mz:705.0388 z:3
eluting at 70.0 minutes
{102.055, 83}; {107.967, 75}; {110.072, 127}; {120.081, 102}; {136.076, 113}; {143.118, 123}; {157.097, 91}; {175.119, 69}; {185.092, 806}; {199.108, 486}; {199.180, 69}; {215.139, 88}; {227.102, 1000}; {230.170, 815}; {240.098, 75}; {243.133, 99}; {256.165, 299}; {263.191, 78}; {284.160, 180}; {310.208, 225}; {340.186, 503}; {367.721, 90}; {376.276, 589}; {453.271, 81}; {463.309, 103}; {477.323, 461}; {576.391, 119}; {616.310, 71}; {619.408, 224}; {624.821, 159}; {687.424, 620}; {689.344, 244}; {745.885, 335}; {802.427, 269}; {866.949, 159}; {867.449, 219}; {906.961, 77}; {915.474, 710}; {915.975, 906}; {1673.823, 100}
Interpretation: [Acetyl]-AAVPELLEQQEEDRSK[TMT6plex]
Estimated probability: 0.90
Chemical formula: C87[13C]4H150N23[15N]O33
Intensity explained: 81%
Cleavages seen: 11 of 15
From protein: Sorting nexin-5 (Snx5, Q9D8U8)
Position in protein: 2-17
Fragment assignments:
- 102.055: E immonium
- 157.097: a2
- 185.092: b2
- 199.108: int(PE-CO)
- 215.139: int(EL-CO)
- 227.102: int(PE)
- 230.170: intact tag
- 243.133: int(EL)
- 256.165: a3
- 284.160: b3
- 310.208: y3++
- 340.186: int(PEL)
- 367.721: y4++
- 376.276: y1
- 453.271: int(PELL)
- 463.309: y2
- 616.310: y8-NH3++
- 619.408: y3
- 624.821: y8++
- 689.344: y9++
- 745.885: y10++
- 802.427: y11++
- 866.949: y12++
- 867.449: y12++ M+1
- 906.961: y13-NH3++
- 915.474: y13++
- 915.975: y13++ M+1

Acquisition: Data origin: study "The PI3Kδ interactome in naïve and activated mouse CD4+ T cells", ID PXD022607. The sample material stems from Mus musculus. Experimental condition: material: CD4+ T cell blasts; extract: streptavidin affinity purification; mixed: p110δ-AviTag vs control pull-down, unstimulated vs TCR-stimulated. The proteins were cleaved with trypsin. Setup: Q Exactive Plus, HCD.